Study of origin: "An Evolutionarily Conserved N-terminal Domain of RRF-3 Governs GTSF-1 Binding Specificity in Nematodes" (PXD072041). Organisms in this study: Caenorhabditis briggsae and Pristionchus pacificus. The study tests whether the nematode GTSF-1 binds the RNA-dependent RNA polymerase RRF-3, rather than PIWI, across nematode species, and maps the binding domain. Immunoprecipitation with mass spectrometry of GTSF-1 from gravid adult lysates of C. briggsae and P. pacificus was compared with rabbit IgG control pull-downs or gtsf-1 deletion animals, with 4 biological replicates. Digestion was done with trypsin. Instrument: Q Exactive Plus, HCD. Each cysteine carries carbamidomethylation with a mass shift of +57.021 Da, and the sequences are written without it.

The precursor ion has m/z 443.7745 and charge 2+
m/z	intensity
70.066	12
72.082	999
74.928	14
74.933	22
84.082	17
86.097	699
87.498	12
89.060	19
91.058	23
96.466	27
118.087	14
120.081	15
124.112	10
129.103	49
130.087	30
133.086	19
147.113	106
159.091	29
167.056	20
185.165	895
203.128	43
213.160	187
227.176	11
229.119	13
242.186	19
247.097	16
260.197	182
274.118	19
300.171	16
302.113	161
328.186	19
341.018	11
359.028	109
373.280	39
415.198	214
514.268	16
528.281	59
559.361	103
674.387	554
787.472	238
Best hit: VIDWIIK
Confidence: leaning, 80%
Next best: VLDWILK - doubtful, 20%
Neutral mass: 885.534 Da
Fragment assignments under the best match:
ion	m/z
y1	147.11
y2	260.20
y3	373.28
y4	559.36
y5	674.39
y6	787.47
b2	213.16
b3	328.19
b4	514.27
y1-H2O	129.10
y1-NH3	130.09
y2-H2O	242.19
a2	185.17
int(II)	227.18
int(ID)	229.12
int(DW-CO)	274.12
int(WI)	300.17
int(DW)	302.11
int(IDW)	415.20
int(IDWI)	528.28
immonium V	72.08
immonium K-NH3	84.08
immonium L/I	86.10
immonium W	159.09